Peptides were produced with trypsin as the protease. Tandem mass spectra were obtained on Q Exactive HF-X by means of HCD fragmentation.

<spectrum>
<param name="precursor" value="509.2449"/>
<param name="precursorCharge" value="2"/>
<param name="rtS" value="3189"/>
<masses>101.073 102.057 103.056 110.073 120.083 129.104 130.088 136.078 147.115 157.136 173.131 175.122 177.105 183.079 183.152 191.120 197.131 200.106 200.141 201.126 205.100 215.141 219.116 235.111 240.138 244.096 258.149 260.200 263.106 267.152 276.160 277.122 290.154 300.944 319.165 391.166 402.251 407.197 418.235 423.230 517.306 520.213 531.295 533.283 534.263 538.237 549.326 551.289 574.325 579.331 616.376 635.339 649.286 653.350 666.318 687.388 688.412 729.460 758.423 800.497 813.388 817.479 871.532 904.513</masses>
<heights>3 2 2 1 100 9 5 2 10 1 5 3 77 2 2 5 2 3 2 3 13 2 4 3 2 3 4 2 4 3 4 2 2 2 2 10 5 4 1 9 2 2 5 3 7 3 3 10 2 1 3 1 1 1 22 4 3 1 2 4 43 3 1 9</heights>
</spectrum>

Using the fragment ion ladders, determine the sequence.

A neutral mass of 1016.475 Da follows from the precursor at m/z 509.2449 with charge 2+.

Reading from the C-terminal end, the y series starts at water plus a proton (19.018):
y1 147.115: +128.097 = K
y2 276.160: +129.045 = E
y3 423.230: +147.070 = F
y4 551.289: +128.059 = Q
y5 666.318: +115.029 = D
y6 813.388: +147.070 = F
End of the y ladder to MH+: 204.09 = maybe F + G; order not shown

So far the sequence reads [gap 204.09]FDQFEK, with masses in place of the unread parts.

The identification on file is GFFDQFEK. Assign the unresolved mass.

- GF: calculated 204.090, observed 204.09
Its calculated mass is 1016.460 Da, and the precursor gives 1016.475.

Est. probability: 0.99
Fragment assignments: 147.115 (y1 +K), 276.160 (y2 +E), 423.230 (y3 +F), 551.289 (y4 +Q), 666.318 (y5 +D), 813.388 (y6 +F), 407.197 (y6²⁺), 205.100 (b2 +GF), 129.104 (y1-H2O), 130.088 (y1-NH3), 258.149 (y2-H2O), 533.283 (y4-H2O), 534.263 (y4-NH3), 649.286 (y5-NH3), 177.105 (a2), 235.111 (internal-FD-CO), 244.096 (internal-DQ), 263.106 (internal-FD), 277.122 (internal-FE), 391.166 (internal-FDQ), 520.213 (internal-DQFE), 538.237 (internal-FFDQ), 101.073 (Q immonium), 102.057 (E immonium), 120.083 (F immonium)